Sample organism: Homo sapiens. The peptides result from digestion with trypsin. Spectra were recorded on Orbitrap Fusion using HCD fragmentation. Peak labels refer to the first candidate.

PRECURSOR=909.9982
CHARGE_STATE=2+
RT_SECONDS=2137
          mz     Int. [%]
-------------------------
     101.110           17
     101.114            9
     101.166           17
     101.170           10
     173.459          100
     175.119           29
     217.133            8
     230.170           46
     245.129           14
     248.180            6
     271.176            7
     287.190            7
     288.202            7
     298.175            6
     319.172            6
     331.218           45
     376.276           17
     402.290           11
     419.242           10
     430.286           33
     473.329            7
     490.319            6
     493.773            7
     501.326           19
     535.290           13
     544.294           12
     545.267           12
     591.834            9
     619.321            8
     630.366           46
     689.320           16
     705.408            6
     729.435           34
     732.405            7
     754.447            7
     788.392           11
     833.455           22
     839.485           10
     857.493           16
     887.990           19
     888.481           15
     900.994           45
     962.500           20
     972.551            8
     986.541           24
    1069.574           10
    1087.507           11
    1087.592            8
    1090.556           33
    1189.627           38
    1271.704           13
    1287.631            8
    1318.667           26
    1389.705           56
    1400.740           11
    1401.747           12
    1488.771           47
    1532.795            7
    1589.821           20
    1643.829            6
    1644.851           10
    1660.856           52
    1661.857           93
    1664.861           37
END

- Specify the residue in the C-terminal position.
  That is arginine (R).

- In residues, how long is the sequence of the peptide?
  14 residues long.

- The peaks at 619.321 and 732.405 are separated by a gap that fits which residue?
  The gap is 113.084, which matches leucine or isoleucine (L/I), residue mass 113.084.

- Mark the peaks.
  y1 at 175.12; y2 at 288.20; y3 at 419.24; y5 at 619.32; y6 at 732.41; y7 at 833.46; y8 at 962.50; y9 at 1090.56; y10 at 1189.63; y11 at 1318.67; y12 at 1389.71; y13 at 1488.77; b1 at 331.22; b2 at 430.29; b3 at 501.33; b4 at 630.37; b5 at 729.44; b6 at 857.49; b7 at 986.54; b8 at 1087.59; b10 at 1271.70; b11 at 1400.74; y2-NH3 at 271.18; b6-H2O at 839.49; b8-H2O at 1069.57; a2 at 402.29; a3 at 473.33; precursor-H2O(2+) at 900.99; intact tag at 230.17; b11 13C at 1401.75

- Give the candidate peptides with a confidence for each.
    (tmt)-TVAEVQETLAEMIR, near certain, 99%